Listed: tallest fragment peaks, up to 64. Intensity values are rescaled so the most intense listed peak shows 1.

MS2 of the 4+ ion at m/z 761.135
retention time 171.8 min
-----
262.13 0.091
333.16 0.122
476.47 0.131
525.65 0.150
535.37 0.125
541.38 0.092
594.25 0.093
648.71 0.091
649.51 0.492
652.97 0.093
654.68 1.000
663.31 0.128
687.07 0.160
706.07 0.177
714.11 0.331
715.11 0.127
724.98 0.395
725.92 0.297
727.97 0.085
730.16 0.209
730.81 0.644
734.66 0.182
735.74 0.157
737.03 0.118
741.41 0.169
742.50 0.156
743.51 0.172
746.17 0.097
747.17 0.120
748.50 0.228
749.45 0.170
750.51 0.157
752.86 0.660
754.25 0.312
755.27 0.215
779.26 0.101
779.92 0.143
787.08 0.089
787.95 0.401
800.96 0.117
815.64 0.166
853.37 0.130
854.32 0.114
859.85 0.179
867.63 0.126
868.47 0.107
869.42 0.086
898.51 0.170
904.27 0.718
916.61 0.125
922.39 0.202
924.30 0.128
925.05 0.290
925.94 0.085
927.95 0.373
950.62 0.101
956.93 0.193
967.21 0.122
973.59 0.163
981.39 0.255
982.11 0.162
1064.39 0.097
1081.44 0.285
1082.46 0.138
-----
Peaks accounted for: 262.13 is y2, 333.16 is y3, 535.37 is b5++, 541.38 is y9++, 594.25 is y5, 654.68 is y11++, 714.11 is b8++, 734.66 is y12++ or b2, 754.25 is y6, 853.37 is y7, 867.63 is b10++, 922.39 is b4, 967.21 is y8, 1064.39 is y9-NH3, 1081.44 is y9, 1082.46 is y9 isotope
Proposed sequence: [TMT6plex]-K[TMT6plex]FSTM[Oxidation]PFLFC[Carbamidomethyl]NINNVC[Carbamidomethyl]NFASR (secure, 99%)
PTMs: a TMT 6/10/11-plex tag on the N-terminus, a TMT 6/10/11-plex tag on K1, oxidation on M5, carbamidomethylation on C10 and carbamidomethylation on C16
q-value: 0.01
Source protein: Collagen alpha-1(IV) chain (COL4A1, P02462)

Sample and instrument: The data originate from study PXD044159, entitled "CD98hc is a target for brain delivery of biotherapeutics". This sample is of Homo sapiens origin. Digestion: trypsin. The peptide ions were fragmented by CID; the mass spectrometer was Orbitrap Fusion. MS2 resolution: low (0.5 m/z tolerance).